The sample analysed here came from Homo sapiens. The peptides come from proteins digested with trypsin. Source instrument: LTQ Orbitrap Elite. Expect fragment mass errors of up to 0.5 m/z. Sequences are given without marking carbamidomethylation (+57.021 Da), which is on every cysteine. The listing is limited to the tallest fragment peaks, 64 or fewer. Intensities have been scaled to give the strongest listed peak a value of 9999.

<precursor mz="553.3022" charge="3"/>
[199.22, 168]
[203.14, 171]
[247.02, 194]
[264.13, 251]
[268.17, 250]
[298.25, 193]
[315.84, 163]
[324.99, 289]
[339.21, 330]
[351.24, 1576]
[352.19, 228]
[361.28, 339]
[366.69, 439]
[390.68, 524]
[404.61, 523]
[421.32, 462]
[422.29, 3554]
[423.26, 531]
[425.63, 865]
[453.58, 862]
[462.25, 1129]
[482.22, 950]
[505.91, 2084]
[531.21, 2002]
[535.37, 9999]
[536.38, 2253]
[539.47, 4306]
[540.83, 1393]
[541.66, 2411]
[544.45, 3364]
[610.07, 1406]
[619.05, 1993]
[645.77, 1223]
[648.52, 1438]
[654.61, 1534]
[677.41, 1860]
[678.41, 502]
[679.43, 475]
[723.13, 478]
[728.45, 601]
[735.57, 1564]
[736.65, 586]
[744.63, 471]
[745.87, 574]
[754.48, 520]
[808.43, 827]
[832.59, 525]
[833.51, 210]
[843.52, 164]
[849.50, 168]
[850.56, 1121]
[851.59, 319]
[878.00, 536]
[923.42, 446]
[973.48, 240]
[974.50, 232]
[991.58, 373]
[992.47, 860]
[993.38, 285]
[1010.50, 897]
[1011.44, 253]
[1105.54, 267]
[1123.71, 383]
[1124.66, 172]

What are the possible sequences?
K(+4)DLNSDMDSILASLK(+4)
Probability: 0.99
Lower-ranked matches: none

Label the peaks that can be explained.
264.13 y2; 339.21 b6++; 351.24 y3; 352.19 y3 iso1; 361.28 b3; 422.29 y4; 423.26 y4 iso1; 425.63 y8++; 462.25 b8++; 505.91 b9++; 535.37 y5; 536.38 y5 iso1; 544.45 b5-H2O; 610.07 b11-H2O++; 619.05 b11++; 648.52 y6; 654.61 b12++; 677.41 b6; 678.41 b6 iso1; 735.57 y7; 736.65 y7 iso1; 808.43 b7; 832.59 y8-H2O; 850.56 y8; 851.59 y8 iso1; 923.42 b8; 992.47 b9-H2O; 993.38 b9-H2O iso1; 1010.50 b9; 1011.44 b9 iso1; 1105.54 b10-H2O; 1123.71 b10; 1124.66 b10 iso1

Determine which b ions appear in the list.
b3, b6, b7, b8, b9, b10, b11 and b12.

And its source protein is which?
Trifunctional enzyme subunit alpha, mitochondrial (HADHA, P40939), residues 646 to 660.

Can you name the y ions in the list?
y2, y3, y4, y5, y6, y7 and y8.